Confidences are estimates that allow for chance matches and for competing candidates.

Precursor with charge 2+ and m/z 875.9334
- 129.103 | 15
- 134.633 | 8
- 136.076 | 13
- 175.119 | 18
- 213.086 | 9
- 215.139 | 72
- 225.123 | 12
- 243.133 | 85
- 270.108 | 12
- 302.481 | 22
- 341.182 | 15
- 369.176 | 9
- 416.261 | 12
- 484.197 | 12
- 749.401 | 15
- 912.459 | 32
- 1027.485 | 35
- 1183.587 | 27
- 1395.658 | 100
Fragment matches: y13+ 1395.658, b2+ 243.133, a2+ 215.139, y9+ 1027.485, y8+ 912.459, y11+ 1183.587, y1+ 175.119, y7+ 749.401, Imm-Y 136.076, y4+ 416.261, internal-PDG 270.108, b2-H2O+ 225.123, internal-PD 213.086, internal-PDGV 369.176
Interpretation: ELIPDGVDYAFDAIGR (firm, 99%)
PTMs: none
Molecular formula: C79H119N19O26
Mass error: -2.9 ppm
Explained intensity: 86%
Observed mass: 1749.852 Da
Residues the ladder does not order: E1-L2, P4-D5, G6-V7, A10-D12, A13-G15

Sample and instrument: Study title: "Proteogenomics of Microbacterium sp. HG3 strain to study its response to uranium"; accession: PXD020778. The sample comes from Microbacterium sp. Sample details: strain: HG3. The proteins were cleaved with trypsin. Acquisition instrument: Q Exactive HF.